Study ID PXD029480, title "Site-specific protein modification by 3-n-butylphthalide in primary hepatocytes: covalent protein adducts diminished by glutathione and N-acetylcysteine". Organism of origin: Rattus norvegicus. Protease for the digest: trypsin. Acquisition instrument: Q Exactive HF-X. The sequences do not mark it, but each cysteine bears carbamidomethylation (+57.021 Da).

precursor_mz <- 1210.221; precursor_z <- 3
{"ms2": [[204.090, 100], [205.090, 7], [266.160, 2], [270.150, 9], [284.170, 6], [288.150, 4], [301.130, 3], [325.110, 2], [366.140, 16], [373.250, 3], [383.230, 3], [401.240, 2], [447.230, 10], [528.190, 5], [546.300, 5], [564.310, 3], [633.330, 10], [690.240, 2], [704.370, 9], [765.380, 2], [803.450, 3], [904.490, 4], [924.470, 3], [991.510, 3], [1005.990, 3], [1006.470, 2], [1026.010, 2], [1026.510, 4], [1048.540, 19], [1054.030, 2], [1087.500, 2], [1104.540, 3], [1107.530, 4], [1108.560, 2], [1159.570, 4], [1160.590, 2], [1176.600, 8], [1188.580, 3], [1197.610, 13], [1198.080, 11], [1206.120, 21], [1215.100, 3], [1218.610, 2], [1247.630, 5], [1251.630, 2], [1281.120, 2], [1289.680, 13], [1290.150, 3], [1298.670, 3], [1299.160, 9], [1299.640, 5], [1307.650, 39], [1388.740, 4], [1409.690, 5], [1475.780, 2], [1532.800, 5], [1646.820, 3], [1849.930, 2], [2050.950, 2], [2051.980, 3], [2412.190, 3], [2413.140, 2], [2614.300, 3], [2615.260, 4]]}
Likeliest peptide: VSTLYSNN(HexNAc2Hex5)GSVLQGSTVASVYHK as its M+1 isotope
Estimated confidence: fairly confident
Mods: an N-glycan of composition HexNAc2Hex5 on N8
Chemical formula: C151H243N31O71
Theoretical neutral mass: 3626.6357 Da
Protein match: Serum paraoxonase/lactonase 3 (Pon3, Q68FP2)
Matched peaks:
ion	m/z
ox HexNAc	204.090
y2-H2O	266.160
b3-H2O	270.150
y2	284.170
b3	288.150
internal YH	301.130
ox HexHexNAc	366.140
b4-H2O	383.230
b4	401.240
y3	447.230
ox Hex2HexNAc	528.190
y4	546.300
b5	564.310
y5	633.330
y6	704.370
b7	765.380
y7	803.450
y8	904.490
y18++	924.470
y9	991.510
y19++	1005.990
y10	1048.540
y20-NH3++	1054.030
b11-H2O	1104.540
y11-NH3	1159.570
y11	1176.600
Y0++	1206.120
b12-NH3	1218.610
y12	1289.680
Y1++	1307.650
y13	1388.740
y14	1475.780
y15	1532.800
y16	1646.820
Y1	2614.300